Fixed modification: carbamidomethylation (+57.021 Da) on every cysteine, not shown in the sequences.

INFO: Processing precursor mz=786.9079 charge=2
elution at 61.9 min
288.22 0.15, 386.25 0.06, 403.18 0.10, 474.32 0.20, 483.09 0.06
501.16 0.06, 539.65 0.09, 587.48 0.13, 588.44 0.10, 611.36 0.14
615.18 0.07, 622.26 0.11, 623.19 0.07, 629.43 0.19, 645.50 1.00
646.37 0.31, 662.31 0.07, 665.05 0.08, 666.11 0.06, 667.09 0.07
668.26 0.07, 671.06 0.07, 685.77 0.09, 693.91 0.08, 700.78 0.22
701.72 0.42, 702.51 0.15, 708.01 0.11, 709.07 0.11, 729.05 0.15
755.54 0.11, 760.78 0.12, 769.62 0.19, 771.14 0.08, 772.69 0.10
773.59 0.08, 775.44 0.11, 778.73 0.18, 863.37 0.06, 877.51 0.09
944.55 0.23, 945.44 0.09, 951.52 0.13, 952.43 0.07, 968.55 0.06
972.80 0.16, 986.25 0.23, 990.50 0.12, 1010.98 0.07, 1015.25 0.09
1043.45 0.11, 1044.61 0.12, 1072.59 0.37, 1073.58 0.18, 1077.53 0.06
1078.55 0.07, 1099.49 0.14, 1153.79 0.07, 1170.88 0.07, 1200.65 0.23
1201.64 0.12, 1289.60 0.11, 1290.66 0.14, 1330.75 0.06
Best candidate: TAAEGAGADEILADIR
Probability: 99%
Mods: none | Elemental formula: C65H109N19O26 | Calculated monoisotopic mass: 1571.7791 Da | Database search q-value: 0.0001 | Neutral mass: 1571.801 Da
Ions assigned:
288.22 0.15 <y2>, 386.25 0.06 <y3-NH3>, 403.18 0.10 <y3>, 474.32 0.20 <y4>, 483.09 0.06 <?>
501.16 0.06 <b6>, 539.65 0.09 <?>, 587.48 0.13 <y5>, 588.44 0.10 <?>, 611.36 0.14 <b8-H2O>
615.18 0.07 <?>, 622.26 0.11 <?>, 623.19 0.07 <?>, 629.43 0.19 <b8>, 645.50 1.00 <?>
646.37 0.31 <?>, 662.31 0.07 <?>, 665.05 0.08 <?>, 666.11 0.06 <?>, 667.09 0.07 <?>
668.26 0.07 <?>, 671.06 0.07 <?>, 685.77 0.09 <?>, 693.91 0.08 <?>, 700.78 0.22 <?>
701.72 0.42 <?>, 702.51 0.15 <?>, 708.01 0.11 <?>, 709.07 0.11 <?>, 729.05 0.15 <?>
755.54 0.11 <?>, 760.78 0.12 <?>, 769.62 0.19 <?>, 771.14 0.08 <?>, 772.69 0.10 <?>
773.59 0.08 <?>, 775.44 0.11 <?>, 778.73 0.18 <?>, 863.37 0.06 <?>, 877.51 0.09 <?>
944.55 0.23 <y8>, 945.44 0.09 <y8 13C>, 951.52 0.13 <?>, 952.43 0.07 <?>, 968.55 0.06 <b11-H2O>
972.80 0.16 <?>, 986.25 0.23 <?>, 990.50 0.12 <?>, 1010.98 0.07 <?>, 1015.25 0.09 <?>
1043.45 0.11 <?>, 1044.61 0.12 <?>, 1072.59 0.37 <y10>, 1073.58 0.18 <y10 13C>, 1077.53 0.06 <?>
1078.55 0.07 <?>, 1099.49 0.14 <b12>, 1153.79 0.07 <?>, 1170.88 0.07 <?>, 1200.65 0.23 <y12>
1201.64 0.12 <y12 13C>, 1289.60 0.11 <?>, 1290.66 0.14 <?>, 1330.75 0.06 <?>

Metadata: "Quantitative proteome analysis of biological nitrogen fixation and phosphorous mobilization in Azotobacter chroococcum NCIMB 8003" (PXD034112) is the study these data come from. Conditions of this sample: organism: Azotobacter chroococcum; strain: NCIMB 8003; material: cells. Protein digestion was performed with trypsin. Spectra were recorded on Orbitrap Fusion using CID fragmentation. Low-resolution MS/MS; allow 0.5 m/z on fragment masses.